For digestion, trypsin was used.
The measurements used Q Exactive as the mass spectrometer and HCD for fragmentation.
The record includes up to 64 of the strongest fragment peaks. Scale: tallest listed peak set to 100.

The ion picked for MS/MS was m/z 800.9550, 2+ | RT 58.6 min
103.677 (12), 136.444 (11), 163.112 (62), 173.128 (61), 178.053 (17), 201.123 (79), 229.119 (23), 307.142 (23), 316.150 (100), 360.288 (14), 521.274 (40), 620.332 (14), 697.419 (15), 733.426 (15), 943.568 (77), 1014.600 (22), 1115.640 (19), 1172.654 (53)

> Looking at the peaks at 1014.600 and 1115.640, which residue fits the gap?
Observed difference: 101.040. Matching residue: threonine (T). Residue mass: 101.048.

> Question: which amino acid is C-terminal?
K = lysine.

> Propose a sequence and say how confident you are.
SLDIGTAPLLVTLC(+57.02)K
ID confidence: 99%

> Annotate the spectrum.
173.13	a2
201.12	b2
229.12	int(LD)
307.14	y2
316.15	b3
521.27	y4
733.43	y6
943.57	y8
1014.60	y9
1115.64	y10

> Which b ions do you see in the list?
b2 and b3.

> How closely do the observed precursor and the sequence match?
Computed m/z 800.9526, giving +3.0 ppm error.